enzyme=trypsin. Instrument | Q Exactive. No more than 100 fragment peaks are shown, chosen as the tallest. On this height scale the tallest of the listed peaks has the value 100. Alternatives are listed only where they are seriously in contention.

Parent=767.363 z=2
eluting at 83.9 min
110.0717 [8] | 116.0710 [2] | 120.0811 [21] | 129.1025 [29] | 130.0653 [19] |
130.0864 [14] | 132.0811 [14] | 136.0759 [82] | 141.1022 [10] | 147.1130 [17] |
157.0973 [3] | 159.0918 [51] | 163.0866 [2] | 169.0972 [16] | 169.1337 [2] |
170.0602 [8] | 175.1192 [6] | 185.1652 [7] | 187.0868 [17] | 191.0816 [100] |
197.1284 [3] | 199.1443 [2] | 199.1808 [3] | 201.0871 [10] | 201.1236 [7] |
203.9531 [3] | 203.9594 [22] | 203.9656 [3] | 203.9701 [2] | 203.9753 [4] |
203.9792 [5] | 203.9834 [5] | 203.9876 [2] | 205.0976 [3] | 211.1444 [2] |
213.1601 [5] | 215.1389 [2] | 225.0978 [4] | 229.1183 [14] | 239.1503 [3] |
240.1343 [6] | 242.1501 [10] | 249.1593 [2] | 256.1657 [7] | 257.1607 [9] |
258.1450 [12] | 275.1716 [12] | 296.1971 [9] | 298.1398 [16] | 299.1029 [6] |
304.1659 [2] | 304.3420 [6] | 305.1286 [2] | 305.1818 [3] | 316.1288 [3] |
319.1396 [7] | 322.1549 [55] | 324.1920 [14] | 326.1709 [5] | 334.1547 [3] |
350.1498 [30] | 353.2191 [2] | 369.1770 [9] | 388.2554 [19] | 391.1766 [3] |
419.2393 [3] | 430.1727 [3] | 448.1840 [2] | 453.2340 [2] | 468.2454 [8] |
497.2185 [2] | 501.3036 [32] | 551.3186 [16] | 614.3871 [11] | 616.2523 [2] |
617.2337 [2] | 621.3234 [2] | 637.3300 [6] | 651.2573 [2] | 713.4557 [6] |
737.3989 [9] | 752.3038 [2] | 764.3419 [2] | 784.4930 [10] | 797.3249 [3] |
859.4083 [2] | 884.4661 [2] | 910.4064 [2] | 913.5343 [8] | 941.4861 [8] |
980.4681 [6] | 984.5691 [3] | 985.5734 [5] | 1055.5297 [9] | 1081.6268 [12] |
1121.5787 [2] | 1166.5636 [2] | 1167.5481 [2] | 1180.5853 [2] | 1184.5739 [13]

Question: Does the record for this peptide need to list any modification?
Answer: No, none to report.

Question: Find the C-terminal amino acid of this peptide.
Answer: K, lysine.

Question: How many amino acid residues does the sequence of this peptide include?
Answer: It contains 11 residues.

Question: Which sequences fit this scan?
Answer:
* YWENGFWYLQK 99%

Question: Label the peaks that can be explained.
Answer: 120.0811 -> imm. F; 129.1025 -> y1-H2O; 130.0864 -> y1-NH3; 136.0759 -> imm. Y; 147.1130 -> y1; 159.0918 -> imm. W; 257.1607 -> y2-H2O; 258.1450 -> y2-NH3; 275.1716 -> y2; 319.1396 -> internal NGF; 322.1549 -> a2; 350.1498 -> b2; 388.2554 -> y3; 391.1766 -> internal GFW; 430.1727 -> internal WEN; 448.1840 -> internal ENGF; 497.2185 -> internal FWY; 551.3186 -> y4; 737.3989 -> y5; 797.3249 -> b6; 884.4661 -> y6; 941.4861 -> y7; 1055.5297 -> y8; 1166.5636 -> y9-H2O; 1167.5481 -> y9-NH3; 1184.5739 -> y9

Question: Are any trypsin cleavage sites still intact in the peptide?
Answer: Count: 0.

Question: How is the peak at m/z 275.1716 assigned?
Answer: Assignment for m/z 275.1716: y2, i.e. the last 2 residues (QK), charge 1+.

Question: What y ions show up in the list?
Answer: y1, y2, y3, y4, y5, y6, y7, y8 and y9.

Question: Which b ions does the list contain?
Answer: b2 and b6.